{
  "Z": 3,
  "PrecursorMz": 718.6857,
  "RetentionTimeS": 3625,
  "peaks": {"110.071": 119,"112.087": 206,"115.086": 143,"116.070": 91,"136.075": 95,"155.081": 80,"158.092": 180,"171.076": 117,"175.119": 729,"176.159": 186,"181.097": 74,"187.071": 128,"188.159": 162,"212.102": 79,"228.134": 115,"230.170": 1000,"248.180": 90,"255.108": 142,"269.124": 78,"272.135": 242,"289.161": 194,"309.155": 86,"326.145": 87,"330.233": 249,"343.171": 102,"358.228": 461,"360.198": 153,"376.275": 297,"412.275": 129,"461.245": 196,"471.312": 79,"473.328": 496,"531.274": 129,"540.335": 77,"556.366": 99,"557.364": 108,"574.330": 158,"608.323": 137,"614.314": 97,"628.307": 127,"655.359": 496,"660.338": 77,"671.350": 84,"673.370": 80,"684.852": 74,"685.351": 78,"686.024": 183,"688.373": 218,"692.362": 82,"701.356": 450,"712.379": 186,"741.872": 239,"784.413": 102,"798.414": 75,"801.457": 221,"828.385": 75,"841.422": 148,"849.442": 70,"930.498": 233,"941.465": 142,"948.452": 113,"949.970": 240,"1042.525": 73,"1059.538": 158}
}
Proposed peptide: [TMT6plex]-QIS[Phospho]DGEREELNLTANR
Posterior probability: 0.99
Elemental formula: C82[13C]4H146N26[15N]O35P
Precursor mass error: +1.7 ppm
Intensity explained: 65%
Residues the ladder does not order: S3-D4, G5-E6
Fragment ions:
mz,ion
230.170,intact tag
175.119,y1
655.359,b4-H3PO4
358.228,b1
701.356,y12^2
330.233,a1
272.135,y2-NH3
741.872,b11-H3PO4^2
930.498,y8
801.457,y7
688.373,y6
112.087,immonium R-NH3
461.245,y4
289.161,y2
712.379,b5-H3PO4
686.024,precursor-H3PO4^3
158.092,y1-NH3
1059.538,y9
574.330,y5
360.198,y3
841.422,b6-H3PO4
608.323,y10^2
187.071,int GE
628.307,b9-H3PO4^2
228.134,int LN
343.171,y3-NH3
671.350,y6-NH3
471.312,b2
685.351,b10-H3PO4^2+i
540.335,b3-H3PO4
798.414,b12-H3PO4^2
684.852,b10-H3PO4^2

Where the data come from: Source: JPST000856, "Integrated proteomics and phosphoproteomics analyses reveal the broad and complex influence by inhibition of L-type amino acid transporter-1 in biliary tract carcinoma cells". The material is from Homo sapiens. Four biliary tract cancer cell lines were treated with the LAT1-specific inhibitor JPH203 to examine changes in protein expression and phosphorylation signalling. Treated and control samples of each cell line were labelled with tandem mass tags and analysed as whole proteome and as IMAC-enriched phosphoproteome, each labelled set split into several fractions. Conditions of this sample: strain: KKU-100; material: biliary tract cancer cells; extract: IMAC phosphopeptide enrichment. Digested with trypsin. The instrument was Q Exactive.